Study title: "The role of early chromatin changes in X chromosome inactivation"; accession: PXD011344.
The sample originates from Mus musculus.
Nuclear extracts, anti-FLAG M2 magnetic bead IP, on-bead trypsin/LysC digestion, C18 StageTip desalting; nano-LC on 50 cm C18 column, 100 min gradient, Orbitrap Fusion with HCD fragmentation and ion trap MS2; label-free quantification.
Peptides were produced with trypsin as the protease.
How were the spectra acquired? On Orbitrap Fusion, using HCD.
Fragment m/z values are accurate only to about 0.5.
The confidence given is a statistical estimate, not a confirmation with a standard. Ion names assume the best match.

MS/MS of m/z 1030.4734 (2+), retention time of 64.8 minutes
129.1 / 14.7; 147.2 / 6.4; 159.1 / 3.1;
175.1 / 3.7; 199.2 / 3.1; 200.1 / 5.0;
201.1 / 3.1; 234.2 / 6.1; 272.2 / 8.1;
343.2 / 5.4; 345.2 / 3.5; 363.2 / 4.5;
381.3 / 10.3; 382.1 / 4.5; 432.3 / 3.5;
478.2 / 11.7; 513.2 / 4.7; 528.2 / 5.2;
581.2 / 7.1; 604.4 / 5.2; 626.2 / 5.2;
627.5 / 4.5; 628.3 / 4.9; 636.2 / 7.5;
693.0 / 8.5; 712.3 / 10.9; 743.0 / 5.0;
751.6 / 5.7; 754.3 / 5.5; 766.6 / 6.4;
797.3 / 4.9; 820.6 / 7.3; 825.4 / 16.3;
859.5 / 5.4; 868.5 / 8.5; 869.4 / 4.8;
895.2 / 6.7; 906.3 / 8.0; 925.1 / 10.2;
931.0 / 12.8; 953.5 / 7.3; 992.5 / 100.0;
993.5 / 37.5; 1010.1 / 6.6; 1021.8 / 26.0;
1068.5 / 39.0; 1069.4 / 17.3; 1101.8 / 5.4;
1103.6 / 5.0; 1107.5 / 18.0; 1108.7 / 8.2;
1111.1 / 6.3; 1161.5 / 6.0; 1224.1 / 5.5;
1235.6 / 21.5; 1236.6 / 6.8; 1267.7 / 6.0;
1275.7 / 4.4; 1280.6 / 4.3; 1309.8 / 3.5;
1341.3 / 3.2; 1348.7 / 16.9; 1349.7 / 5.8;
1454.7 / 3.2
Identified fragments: y1 at 175.1; b2 at 200.1; y2 at 272.2; y3 at 343.2; b3-18 at 345.2; b3 at 363.2; b4 at 478.2; b5 at 581.2; y5 at 604.4; b6 at 712.3; y6 at 751.6; b7 at 825.4; y16(2+) at 931.0; b8 at 953.5; y9 at 992.5; y9+i at 993.5; precursor-18(2+) at 1021.8; b9 at 1068.5; b9+i at 1069.4; y10 at 1107.5; y10+i at 1108.7; y11 at 1235.6; y11+i at 1236.6; y12 at 1348.7; y12+i at 1349.7
Putative peptide: KAYDCMLQDPGSFNFAPR
Chance of being right: 0.99
Mods: none | Elemental formula: C91H134N24O27S2 | Calculated mass: 2058.9292 Da | Error: +1.5 ppm | Explained intensity: 64% | Bonds covered: 13 of 17 | Residues whose order the peaks leave open: K1-A2, P10-S12, N14-F15